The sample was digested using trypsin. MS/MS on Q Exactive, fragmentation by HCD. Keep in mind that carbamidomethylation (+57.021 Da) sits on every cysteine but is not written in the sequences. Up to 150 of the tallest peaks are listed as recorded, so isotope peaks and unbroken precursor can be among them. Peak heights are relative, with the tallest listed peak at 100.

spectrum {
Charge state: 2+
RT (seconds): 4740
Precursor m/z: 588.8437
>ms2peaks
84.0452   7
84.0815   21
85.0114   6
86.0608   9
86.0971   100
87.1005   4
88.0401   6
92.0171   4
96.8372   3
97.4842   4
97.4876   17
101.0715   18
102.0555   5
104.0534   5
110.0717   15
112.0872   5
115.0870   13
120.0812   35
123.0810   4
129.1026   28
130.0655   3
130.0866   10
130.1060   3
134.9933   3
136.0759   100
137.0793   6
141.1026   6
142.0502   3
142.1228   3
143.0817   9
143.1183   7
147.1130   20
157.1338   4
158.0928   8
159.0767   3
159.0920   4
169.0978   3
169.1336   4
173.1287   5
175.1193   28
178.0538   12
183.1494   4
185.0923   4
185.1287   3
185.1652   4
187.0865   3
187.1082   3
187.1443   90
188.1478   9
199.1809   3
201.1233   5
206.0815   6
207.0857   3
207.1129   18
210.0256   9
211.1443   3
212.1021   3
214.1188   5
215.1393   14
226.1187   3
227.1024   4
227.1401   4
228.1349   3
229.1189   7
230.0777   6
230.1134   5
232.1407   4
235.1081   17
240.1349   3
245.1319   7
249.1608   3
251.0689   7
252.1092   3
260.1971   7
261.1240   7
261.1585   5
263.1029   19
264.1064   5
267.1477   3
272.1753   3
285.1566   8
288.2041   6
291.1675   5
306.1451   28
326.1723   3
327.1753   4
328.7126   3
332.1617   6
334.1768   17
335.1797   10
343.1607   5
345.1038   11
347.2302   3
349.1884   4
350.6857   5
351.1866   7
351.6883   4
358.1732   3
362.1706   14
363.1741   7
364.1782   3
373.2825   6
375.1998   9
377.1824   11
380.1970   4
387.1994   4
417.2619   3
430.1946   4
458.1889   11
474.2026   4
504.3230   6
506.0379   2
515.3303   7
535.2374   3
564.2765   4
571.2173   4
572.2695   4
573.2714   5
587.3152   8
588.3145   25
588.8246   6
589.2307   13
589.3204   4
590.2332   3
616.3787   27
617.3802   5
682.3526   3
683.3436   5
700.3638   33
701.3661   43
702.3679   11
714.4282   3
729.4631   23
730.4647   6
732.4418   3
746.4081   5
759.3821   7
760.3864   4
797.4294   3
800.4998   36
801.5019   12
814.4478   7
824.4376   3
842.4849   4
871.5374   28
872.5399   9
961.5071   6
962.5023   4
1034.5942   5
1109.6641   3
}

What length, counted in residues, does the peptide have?
Length: 11 residues.

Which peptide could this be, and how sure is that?
- AAYAAITQVLR, probability 99%

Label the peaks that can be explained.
{"136.0759": "Imm-Y", "86.0971": "Imm-L/I", "800.4998": "y7", "871.5374": "y8", "175.1193": "y1", "306.1451": "b3", "616.3787": "y5", "729.4631": "y6", "101.0715": "Imm-Q", "115.0870": "a2", "801.5019": "y7 iso1", "377.1824": "b4", "872.5399": "y8 iso1", "143.0817": "b2", "158.0928": "y1-NH3", "515.3303": "y4", "84.0452": "Imm-Q-NH3", "288.2041": "y2", "730.4647": "y6 iso1", "137.0793": "Imm-Y iso1", "1034.5942": "y9", "617.3802": "y5 iso1", "112.0872": "Imm-R-NH3", "87.1005": "Imm-L/I iso1", "349.1884": "a4"}

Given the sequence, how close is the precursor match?
The theoretical value, m/z 588.8404, yields a relative error of +5.6 ppm.